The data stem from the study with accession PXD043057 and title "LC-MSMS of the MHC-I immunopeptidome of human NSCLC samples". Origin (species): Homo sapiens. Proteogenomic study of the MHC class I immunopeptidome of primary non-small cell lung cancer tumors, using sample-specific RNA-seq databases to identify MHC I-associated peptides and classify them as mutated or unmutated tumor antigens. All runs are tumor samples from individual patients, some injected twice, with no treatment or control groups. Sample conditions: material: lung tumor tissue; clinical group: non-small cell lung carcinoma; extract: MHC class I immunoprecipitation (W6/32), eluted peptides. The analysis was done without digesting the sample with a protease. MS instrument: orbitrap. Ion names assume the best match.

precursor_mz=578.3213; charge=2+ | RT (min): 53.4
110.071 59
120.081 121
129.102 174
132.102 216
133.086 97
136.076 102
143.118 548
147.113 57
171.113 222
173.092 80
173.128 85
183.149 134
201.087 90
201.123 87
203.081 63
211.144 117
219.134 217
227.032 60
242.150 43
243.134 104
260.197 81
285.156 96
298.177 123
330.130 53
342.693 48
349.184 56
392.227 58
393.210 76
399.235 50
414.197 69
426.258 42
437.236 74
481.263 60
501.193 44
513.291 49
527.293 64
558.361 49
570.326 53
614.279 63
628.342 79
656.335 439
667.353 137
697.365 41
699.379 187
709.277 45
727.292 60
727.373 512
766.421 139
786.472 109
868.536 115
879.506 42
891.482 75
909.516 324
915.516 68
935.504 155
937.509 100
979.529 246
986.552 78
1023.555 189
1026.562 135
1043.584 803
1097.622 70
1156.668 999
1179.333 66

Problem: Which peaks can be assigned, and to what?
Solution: 132.10 y1+ +L, 219.13 y2+ +S, 399.24 b3+ +REL, 527.29 b4+ +Q, 656.34 b5+ +E, 727.37 b6+ +A, 937.51 b8+ +PL, 201.12 y2-H2O+, 628.34 a5+, 699.38 a6+, 909.52 a8+

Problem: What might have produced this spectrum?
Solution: RELQEAPLSL
Match probability: 0.99

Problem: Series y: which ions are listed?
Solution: y1 and y2.